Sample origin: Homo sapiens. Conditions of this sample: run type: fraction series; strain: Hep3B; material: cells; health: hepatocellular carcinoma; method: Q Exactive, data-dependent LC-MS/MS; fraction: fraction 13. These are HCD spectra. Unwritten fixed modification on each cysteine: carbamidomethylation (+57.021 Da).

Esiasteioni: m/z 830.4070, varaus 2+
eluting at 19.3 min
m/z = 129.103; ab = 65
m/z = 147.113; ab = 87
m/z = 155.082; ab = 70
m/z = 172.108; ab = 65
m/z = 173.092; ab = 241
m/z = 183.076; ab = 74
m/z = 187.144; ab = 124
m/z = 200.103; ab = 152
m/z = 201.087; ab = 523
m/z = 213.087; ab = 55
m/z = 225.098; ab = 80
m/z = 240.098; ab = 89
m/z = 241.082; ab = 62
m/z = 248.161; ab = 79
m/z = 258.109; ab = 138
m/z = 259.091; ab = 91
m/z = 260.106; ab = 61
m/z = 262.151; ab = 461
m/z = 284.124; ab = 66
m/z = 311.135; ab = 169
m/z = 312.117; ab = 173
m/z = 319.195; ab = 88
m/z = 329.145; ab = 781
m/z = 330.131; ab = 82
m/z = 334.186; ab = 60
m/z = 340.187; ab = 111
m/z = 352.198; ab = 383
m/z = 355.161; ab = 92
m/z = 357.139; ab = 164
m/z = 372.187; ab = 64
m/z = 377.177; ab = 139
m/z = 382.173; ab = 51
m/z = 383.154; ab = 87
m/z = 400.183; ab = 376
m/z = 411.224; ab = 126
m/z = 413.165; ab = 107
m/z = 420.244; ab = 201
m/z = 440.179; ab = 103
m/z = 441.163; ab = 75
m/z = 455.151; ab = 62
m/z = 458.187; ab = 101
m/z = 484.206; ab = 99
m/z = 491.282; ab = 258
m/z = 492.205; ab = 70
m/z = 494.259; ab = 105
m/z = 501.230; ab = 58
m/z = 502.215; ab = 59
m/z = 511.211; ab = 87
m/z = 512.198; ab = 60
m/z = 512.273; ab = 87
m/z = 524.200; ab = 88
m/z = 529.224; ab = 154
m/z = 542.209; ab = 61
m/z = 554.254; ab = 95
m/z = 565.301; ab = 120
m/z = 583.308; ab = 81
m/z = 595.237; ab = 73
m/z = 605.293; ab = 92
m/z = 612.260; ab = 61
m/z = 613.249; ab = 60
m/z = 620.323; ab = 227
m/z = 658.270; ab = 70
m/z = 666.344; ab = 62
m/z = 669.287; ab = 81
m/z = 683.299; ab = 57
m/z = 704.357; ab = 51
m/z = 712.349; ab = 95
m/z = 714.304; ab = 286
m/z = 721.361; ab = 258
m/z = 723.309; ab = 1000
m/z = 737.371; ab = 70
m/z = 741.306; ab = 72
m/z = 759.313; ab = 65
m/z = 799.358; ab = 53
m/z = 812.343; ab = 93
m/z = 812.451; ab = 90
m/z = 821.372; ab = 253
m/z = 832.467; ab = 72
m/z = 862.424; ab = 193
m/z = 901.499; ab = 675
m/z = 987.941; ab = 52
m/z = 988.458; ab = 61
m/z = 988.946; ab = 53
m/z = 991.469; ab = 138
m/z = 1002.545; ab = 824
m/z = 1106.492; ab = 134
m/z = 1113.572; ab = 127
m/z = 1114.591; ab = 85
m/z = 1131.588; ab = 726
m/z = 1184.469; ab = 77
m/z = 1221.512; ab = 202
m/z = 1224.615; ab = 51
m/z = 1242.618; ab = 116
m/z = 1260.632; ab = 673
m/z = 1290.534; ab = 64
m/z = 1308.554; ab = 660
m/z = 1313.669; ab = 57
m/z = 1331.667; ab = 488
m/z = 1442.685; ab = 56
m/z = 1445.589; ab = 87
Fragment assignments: 147.113 [y1]; 248.161 [y2]; 319.195 [y3]; 420.244 [y4]; 491.282 [y5]; 620.323 [y6]; 901.499 [y9]; 1002.545 [y10]; 1131.588 [y11]; 1260.632 [y12]; 1331.667 [y13]; 666.344 [y13^2+]; 201.087 [b2]; 329.145 [b3]; 400.183 [b4]; 529.224 [b5]; 658.270 [b6]; 759.313 [b7]; 129.103 [y1-18]; 812.451 [y8-18]; 1113.572 [y11-18]; 1242.618 [y12-18]; 721.361 [y14-18^2+]; 183.076 [b2-18]; 311.135 [b3-18]; 312.117 [b3-17]; 382.173 [b4-18]; 383.154 [b4-17]; 511.211 [b5-18]; 512.198 [b5-17]; 741.306 [b7-18]; 812.343 [b8-18]; 173.092 [a2]; 372.187 [a4]; 501.230 [a5]; 172.108 [internal QA-28]; 200.103 [internal QA]; 240.098 [internal EQ-18]; 241.082 [internal EE-18]; 258.109 [internal EQ]; 259.091 [internal EE]; 330.131 [internal AEE]; 340.187 [internal PIE]; 411.224 [internal APIE]; 458.187 [internal EQAE]; 512.273 [internal PIEAT]; 583.308 [internal PIEATA]
Putative peptide: AEQAEETAPIEATATK
Confidence in the match: confident
PTMs: none
Theoretical neutral mass: 1658.7999 Da
Precursor error: -0.3 ppm
Explained intensity: 57%
Cleavages seen: 12 of 15
Measured neutral mass: 1658.799 Da
Order not shown by the fragments: A1-E2, A8-I10